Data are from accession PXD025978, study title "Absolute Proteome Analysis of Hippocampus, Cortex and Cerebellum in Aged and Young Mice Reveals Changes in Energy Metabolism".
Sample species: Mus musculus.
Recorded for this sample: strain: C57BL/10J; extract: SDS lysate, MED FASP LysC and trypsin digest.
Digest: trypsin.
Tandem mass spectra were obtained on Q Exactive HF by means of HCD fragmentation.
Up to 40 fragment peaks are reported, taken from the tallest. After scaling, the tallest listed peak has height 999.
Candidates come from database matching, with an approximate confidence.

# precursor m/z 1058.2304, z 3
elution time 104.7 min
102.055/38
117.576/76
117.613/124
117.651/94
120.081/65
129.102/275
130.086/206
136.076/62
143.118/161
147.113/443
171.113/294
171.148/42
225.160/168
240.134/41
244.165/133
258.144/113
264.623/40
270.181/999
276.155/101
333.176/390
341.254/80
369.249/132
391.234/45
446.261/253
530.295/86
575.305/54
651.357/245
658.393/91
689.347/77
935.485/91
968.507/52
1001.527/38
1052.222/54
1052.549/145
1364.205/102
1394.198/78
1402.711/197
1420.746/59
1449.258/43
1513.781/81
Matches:
  GLVVPVIRNVETMNYADIERTINELGEK - 0.90
Calculated monoisotopic mass: 3171.6598 Da
Precursor mass error: +3.0 ppm
Intensity explained: 83%
Species: Mus musculus
Observed mass: 3171.669 Da
Interpreted peaks: y1 (147.113); y2 (276.155); y3 (333.176); y4 (446.261); y5 (575.305); y6 (689.347); y9^2 (530.295); y11^2 (651.357); y24^2 (1402.711); y25^3 (968.507); y26^3 (1001.527); b2 (171.113); b3 (270.181); b4 (369.249); b24^2 (1364.205); b25^2 (1420.746); b26^2 (1449.258); b27^2 (1513.781); y1-18 (129.102); y1-17 (130.086); y2-18 (258.144); y24-17^2 (1394.198); a2 (143.118); a4 (341.254); p-18^3 (1052.222); p-17^3 (1052.549); immonium E (102.055); immonium Y (136.076)